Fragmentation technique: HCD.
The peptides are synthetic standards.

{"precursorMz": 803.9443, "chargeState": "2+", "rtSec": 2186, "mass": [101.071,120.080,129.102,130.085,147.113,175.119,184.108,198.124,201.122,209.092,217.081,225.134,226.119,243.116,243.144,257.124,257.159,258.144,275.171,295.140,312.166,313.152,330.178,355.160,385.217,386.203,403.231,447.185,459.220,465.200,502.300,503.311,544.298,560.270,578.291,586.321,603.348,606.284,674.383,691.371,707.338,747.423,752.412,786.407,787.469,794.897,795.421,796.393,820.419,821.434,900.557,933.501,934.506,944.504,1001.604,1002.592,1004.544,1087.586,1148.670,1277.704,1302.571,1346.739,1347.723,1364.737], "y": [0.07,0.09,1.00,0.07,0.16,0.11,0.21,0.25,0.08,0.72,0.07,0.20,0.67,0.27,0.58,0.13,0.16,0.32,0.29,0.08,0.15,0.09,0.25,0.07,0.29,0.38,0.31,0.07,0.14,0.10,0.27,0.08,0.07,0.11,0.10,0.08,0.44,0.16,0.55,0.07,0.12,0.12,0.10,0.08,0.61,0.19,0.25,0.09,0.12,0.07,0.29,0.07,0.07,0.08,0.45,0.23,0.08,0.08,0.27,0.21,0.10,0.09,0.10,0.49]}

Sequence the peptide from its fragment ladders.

The precursor has m/z 803.9443 and charge 2+, which gives a neutral mass of 1605.874 Da.

Take water plus a proton (19.018) as the start and read the y series from the C-terminus:
y1 147.113: +128.095 = K
y2 275.171: +128.058 = Q
y3 403.231: +128.060 = Q
y4 502.300: +99.069 = V
y5 603.348: +101.048 = T
y6 674.383: +71.035 = A
y7 787.469: +113.086 = L/I
y8 900.557: +113.088 = L/I
y9 1001.604: +101.047 = T
y10 1148.670: +147.066 = F
y11 1277.704: +129.034 = E
y12 1364.737: +87.033 = S
Step from the last y ion to MH+: 242.14 = a mass that would fit E + L/I, or K + N

b series, N-terminal end first, starting from the mass of a proton (1.007):
b2 243.144: +242.137 = a mass that would fit E + L/I, or K + N
b3 330.178: +87.034 = S
b4 459.220: +129.042 = E
b5 606.284: +147.064 = F
b6 707.338: +101.054 = T
b7 820.419: +113.081 = L/I
b8 933.501: +113.082 = L/I
b9 1004.544: +71.043 = A

Combined: (242.137 Da)SEFTLLATVQQK. These steps give only the mass of each gap. L stands for leucine or isoleucine, which have the same mass.

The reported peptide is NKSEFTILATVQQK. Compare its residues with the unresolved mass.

242.137 Da is NK, whose residues add up to 242.138.
Calculated mass 1605.873 Da; observed 1605.874 Da.

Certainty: near certain, 99%
Interpreted peaks: 101.071 -> Q immonium | 120.080 -> F immonium | 129.102 -> y1-H2O | 130.085 -> y1-NH3 | 147.113 -> y1 | 201.122 -> int TV | 217.081 -> int SE | 225.134 -> b2-H2O | 226.119 -> b2-NH3 | 243.144 -> b2 | 257.124 -> int QQ | 257.159 -> y2-H2O | 258.144 -> y2-NH3 | 275.171 -> y2 | 312.166 -> b3-H2O | 313.152 -> b3-NH3 | 330.178 -> b3 | 385.217 -> y3-H2O | 386.203 -> y3-NH3 | 403.231 -> y3 | 459.220 -> b4 | 465.200 -> int SEFT | 502.300 -> y4 | 544.298 -> b10-H2O^2 | 578.291 -> a5 | 586.321 -> y5-NH3 | 603.348 -> y5 | 606.284 -> b5 | 674.383 -> y6 | 707.338 -> b6 | 787.469 -> y7 | 795.421 -> prec-NH3^2 | 820.419 -> b7 | 900.557 -> y8 | 933.501 -> b8 | 934.506 -> b8 13C | 1001.604 -> y9 | 1004.544 -> b9 | 1087.586 -> b10-H2O | 1148.670 -> y10 | 1277.704 -> y11 | 1346.739 -> y12-H2O | 1347.723 -> y12-NH3 | 1364.737 -> y12